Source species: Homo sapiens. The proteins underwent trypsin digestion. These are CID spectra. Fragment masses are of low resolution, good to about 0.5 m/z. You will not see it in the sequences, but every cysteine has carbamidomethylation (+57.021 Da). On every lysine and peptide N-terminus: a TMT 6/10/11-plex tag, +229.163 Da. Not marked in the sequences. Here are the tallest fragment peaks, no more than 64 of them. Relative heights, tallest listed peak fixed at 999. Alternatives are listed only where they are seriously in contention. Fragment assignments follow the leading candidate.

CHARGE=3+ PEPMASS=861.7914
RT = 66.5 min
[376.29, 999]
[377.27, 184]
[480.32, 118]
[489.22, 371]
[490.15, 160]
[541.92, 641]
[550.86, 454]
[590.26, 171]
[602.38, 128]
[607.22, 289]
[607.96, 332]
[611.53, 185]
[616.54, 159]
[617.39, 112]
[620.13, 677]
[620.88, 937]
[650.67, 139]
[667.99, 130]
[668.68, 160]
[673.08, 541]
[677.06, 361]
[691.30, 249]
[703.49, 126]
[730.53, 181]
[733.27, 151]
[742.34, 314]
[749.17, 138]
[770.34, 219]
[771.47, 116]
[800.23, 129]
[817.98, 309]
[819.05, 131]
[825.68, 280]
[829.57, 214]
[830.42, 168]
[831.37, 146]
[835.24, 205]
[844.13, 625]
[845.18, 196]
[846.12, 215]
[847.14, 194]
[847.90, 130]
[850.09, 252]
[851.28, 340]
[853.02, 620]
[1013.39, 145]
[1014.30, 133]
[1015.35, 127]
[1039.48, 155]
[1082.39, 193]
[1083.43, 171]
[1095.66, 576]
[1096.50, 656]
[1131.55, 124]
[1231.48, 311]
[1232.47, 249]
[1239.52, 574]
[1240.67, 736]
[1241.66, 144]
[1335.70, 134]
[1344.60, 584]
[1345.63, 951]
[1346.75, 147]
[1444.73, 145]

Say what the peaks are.
376.29 (y1) | 489.22 (y2) | 590.26 (y3) | 691.30 (y4) | 851.28 (y5) | 1239.52 (y8) | 620.13 (y8(2+)) | 677.06 (y9(2+)) | 742.34 (y10(2+)) | 850.09 (y12(2+)) | 770.34 (b5) | 1013.39 (b7) | 550.86 (b8(2+)) | 1231.48 (b9) | 1344.60 (b10) | 673.08 (b10(2+)) | 733.27 (y10-18(2+)) | 1082.39 (b8-18) | 607.22 (b9-18(2+)) | 1095.66 (b17-18(2+)) | 377.27 (y1 13C) | 490.15 (y2 13C) | 771.47 (b5 13C) | 1232.47 (b9 13C)

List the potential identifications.
QIEGLDQSMLPQYCTTIK (99%)

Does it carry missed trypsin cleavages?
Zero.

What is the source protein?
Kinase D-interacting substrate of 220 kDa (KIDINS220, Q9ULH0), residues 1221 to 1238.

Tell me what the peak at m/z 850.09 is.
m/z 850.09 = y12(2+); the last 12 residues (QSMLPQYCTTIK), charge 2+.